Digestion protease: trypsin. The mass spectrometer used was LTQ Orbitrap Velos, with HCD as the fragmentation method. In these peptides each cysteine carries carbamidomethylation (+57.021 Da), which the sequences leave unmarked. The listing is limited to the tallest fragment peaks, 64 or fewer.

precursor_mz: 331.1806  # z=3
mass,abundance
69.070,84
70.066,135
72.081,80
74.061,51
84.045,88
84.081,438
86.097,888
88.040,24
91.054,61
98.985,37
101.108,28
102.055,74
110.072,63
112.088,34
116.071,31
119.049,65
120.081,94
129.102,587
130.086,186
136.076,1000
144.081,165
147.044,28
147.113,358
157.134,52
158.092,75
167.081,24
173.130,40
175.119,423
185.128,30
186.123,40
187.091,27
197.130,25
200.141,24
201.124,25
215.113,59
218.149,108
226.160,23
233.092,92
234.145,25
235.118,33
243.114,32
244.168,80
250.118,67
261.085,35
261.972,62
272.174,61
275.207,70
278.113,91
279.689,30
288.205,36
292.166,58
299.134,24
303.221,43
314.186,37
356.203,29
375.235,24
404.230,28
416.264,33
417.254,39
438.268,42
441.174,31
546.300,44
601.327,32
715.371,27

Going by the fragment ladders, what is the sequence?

A neutral mass of 990.520 Da follows from the precursor at m/z 331.1806 with charge 3+.

Series: y; read from: C-terminus; start: water plus a proton (19.018):
y1 147.113: +128.095 = K
y2 275.207: +128.094 = K
y3 438.268: +163.061 = Y
y4 601.327: +163.059 = Y
y5 715.371: +114.044 = N
What remains between the final y ion and the whole peptide (MH+)? 276.16 = tentatively L/I + Y, order unknown

Together the steps give (276.16 Da)NYYKK, with each open stretch written as its mass.

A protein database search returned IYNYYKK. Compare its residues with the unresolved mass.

The gap of 276.16 is IY, calculated 276.147.
Total: 990.517 Da calculated, 990.520 Da from the precursor.

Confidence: 99%
Matched peaks:
147.113 → y1 +K
74.061 → y1++
275.207 → y2 +K
438.268 → y3 +Y
601.327 → y4 +Y
715.371 → y5 +N
129.102 → y1-H2O
130.086 → y1-NH3
441.174 → int(YNY)
84.081 → K-NH3 immonium
86.097 → L/I immonium
101.108 → K immonium
136.076 → Y immonium